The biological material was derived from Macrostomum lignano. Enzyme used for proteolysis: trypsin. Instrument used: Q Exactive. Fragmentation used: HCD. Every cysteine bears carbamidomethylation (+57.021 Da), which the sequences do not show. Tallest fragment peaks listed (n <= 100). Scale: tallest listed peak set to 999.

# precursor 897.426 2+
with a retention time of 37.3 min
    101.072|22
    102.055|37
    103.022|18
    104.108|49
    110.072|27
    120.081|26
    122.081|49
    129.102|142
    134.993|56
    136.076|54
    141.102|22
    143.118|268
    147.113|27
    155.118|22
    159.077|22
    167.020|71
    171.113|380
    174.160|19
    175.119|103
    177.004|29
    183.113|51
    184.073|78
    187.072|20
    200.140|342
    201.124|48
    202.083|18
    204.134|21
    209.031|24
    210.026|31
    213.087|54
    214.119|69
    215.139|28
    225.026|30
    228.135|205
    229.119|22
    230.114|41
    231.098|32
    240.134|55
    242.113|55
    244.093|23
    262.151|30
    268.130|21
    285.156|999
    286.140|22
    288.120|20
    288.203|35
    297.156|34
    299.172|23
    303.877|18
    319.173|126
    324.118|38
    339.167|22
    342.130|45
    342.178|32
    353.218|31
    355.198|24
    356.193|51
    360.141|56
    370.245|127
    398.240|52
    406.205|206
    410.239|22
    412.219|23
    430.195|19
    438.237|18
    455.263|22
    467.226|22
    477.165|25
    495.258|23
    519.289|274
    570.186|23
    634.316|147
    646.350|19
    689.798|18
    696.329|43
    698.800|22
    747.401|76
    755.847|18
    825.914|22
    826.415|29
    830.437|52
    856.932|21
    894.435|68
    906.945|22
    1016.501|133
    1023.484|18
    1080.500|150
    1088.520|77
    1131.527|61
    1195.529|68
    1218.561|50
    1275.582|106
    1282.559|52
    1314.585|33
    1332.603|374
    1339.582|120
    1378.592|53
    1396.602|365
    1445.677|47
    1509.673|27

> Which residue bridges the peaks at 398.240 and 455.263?
The spacing of 57.023 matches glycine (G), whose residue mass is 57.021.

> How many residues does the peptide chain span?
It has 18 residues.

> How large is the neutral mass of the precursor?
Using (m/z − 1.00728) × 2, the mass is 1792.837 Da.

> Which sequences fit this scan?
AVNIGGSDGEM(+15.99)LDLSGSR (prob. 99%)

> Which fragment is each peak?
175.119 y1 | 262.151 y2 | 319.173 y3 | 406.205 y4 | 519.289 y5 | 634.316 y6 | 747.401 y7 | 894.435 y8 | 1023.484 y9 | 1080.500 y10 | 1195.529 y11 | 1282.559 y12 | 1339.582 y13 | 1396.602 y14 | 698.800 y14^2 | 171.113 b2 | 285.156 b3 | 398.240 b4 | 455.263 b5 | 830.437 y8-CH4SO | 1016.501 y10-CH4SO | 1131.527 y11-CH4SO | 1218.561 y12-CH4SO | 1275.582 y13-CH4SO | 1332.603 y14-CH4SO | 1378.592 y14-H2O | 689.798 y14-H2O^2 | 268.130 b3-NH3 | 438.237 b5-NH3 | 495.258 b6-NH3 | 696.329 b8-H2O | 143.118 a2 | 370.245 a4 | 159.077 internal GE-CO | 183.113 internal LS-H2O | 184.073 internal GGS-H2O | 187.072 internal GE | 200.140 internal NI-CO | 201.124 internal LS | 202.083 internal GGS | 214.119 internal VN | 228.135 internal NI | 229.119 internal LD | 342.178 internal NIGG | 102.055 imm(E)

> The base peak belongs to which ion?
It is b3 at m/z 285.156: the first 3 residues (AVN), charge 1+.

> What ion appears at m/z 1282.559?
m/z 1282.559 is y12: the last 12 residues (SDGEMLDLSGSR), charge 1+.

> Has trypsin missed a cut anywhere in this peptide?
No site was missed.

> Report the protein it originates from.
SH3_10 domain-containing protein (A0A1I8HNL6), residues 1558 to 1575.